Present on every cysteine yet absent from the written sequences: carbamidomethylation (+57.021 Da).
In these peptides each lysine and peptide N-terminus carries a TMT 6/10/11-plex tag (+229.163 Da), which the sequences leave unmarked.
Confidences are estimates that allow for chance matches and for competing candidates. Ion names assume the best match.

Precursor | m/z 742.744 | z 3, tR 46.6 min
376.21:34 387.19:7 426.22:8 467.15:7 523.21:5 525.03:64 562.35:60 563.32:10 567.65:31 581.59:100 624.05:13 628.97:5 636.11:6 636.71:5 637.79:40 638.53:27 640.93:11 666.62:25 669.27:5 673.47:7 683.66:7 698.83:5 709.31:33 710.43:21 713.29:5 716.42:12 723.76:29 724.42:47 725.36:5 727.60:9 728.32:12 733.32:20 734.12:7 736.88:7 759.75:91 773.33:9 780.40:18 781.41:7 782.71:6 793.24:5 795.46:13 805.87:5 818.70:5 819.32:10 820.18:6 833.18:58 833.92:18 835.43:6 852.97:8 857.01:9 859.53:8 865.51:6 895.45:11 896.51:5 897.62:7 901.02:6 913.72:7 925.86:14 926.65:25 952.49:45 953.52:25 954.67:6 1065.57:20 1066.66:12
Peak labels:
| m/z | ion |
|---|---|
| 376.21 | y1 +K |
| 562.35 | y2 +W |
| 709.31 | y3 +F |
| 780.40 | y4 +A |
| 895.45 | y5 +D |
| 952.49 | y6 +G |
| 1065.57 | y7 +I |
| 727.60 | y10 2+ +CDI |
| 901.02 | y13 2+ +PLH |
| 426.22 | b2 +PV |
| 523.21 | b3 +P |
| 773.33 | b5 +LH |
| 387.19 | b5 2+ |
| 525.03 | b7 2+ +CD |
| 581.59 | b8 2+ +I |
| 637.79 | b9 2+ +I |
| 666.62 | b10 2+ +G |
| 723.76 | b11 2+ +D |
| 759.75 | b12 2+ +A |
| 833.18 | b13 2+ +F |
| 925.86 | b14 2+ +W |
| 563.32 | y2 iso1 |
| 781.41 | y4 iso1 |
| 896.51 | y5 iso1 |
| 953.52 | y6 iso1 |
| 1066.66 | y7 iso1 |
Ranked matches:
1. PVPLHCDIIGDAFWK: confident
Modified residues: only the fixed ones
Formula: C99[13C]8H162N22[15N]2O25S
Calculated mass: 2225.2073 Da
Bond coverage: 11 of 14
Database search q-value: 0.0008
Source protein: Probable tRNA(His) guanylyltransferase (THG1L, Q9NWX6)
Location: 274-288
Taxon: Homo sapiens
Neutral mass: 2225.210 Da
Order taken from the database: P1-V2, L4-H5, C6-D7

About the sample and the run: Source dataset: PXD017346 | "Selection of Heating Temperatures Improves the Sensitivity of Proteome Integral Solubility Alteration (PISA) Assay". Species of origin: Homo sapiens. Enzymatic digestion was performed using trypsin. The fragmentation method was CID, and the measurements were made on Orbitrap Fusion. Fragment masses are of low resolution, good to about 0.5 m/z.